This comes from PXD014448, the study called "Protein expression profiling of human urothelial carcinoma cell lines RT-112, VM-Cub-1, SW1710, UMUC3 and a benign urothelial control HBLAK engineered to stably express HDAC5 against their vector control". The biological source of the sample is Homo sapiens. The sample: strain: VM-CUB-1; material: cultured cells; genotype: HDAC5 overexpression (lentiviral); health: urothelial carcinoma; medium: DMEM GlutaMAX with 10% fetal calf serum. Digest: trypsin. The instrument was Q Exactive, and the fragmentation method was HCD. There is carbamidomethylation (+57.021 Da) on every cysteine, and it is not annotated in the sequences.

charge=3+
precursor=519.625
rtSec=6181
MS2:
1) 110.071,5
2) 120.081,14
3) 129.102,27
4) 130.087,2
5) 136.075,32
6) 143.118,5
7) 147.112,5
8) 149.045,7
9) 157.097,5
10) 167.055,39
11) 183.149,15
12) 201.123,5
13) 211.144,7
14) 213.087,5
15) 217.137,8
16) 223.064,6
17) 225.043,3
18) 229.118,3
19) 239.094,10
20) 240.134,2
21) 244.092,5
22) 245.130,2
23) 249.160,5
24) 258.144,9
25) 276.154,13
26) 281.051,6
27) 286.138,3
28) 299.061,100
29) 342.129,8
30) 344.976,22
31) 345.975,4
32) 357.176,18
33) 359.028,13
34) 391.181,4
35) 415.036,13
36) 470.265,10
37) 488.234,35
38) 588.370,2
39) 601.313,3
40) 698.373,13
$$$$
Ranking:
* LDQLIYIPLPDEK, 0.99
PTMs: none
Elemental formula: C73H117N15O22
Intensity explained: 38%
Bond coverage: 9 of 12
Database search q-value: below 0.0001
Precursor neutral mass: 1555.853 Da
Fragment annotation: 147.112 -> y1, 276.154 -> y2, 391.181 -> y3, 488.234 -> y4, 601.313 -> y5, 698.373 -> y6, 229.118 -> b2, 357.176 -> b3, 470.265 -> b4, 129.102 -> y1-H2O, 130.087 -> y1-NH3, 258.144 -> y2-H2O, 201.123 -> a2, 342.129 -> internal PDE, 136.075 -> imm Y